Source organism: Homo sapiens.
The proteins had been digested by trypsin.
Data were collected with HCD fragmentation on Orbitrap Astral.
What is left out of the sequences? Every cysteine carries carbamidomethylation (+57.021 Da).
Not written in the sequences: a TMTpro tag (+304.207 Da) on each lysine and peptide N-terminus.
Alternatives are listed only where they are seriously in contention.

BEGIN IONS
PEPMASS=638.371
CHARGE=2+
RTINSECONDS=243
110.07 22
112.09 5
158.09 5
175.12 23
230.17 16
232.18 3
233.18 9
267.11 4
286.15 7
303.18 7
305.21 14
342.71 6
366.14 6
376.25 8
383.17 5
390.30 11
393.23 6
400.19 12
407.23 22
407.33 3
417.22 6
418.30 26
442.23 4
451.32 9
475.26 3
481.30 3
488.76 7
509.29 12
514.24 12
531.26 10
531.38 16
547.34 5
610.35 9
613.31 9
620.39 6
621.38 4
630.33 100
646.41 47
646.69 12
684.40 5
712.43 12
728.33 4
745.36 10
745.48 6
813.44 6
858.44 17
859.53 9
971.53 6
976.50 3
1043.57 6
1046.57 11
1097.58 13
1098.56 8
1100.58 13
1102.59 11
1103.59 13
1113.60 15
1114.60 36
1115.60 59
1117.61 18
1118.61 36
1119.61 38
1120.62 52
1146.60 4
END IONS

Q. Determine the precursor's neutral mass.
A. That works out to 1274.727 Da: (m/z − 1.00728) × 2.

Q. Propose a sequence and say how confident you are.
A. LLDVNNQR
Assignment confidence: 99%

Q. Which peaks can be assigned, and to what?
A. y5 (630.33); b3 (646.41); b1 (418.30); y1 (175.12); y7 (858.44); b2 (531.38); cleaved tag (305.21); y4-NH3 (514.24); y3-NH3 (400.19); a1 (390.30); y4 (531.26); y6 (745.36); b5 (859.53); y5-NH3 (613.31); y2-NH3 (286.15); y2 (303.18); b4 (745.48); y3 (417.22); y1-NH3 (158.09); imm R-NH3 (112.09); y6-NH3 (728.33); internal LDVN (442.23)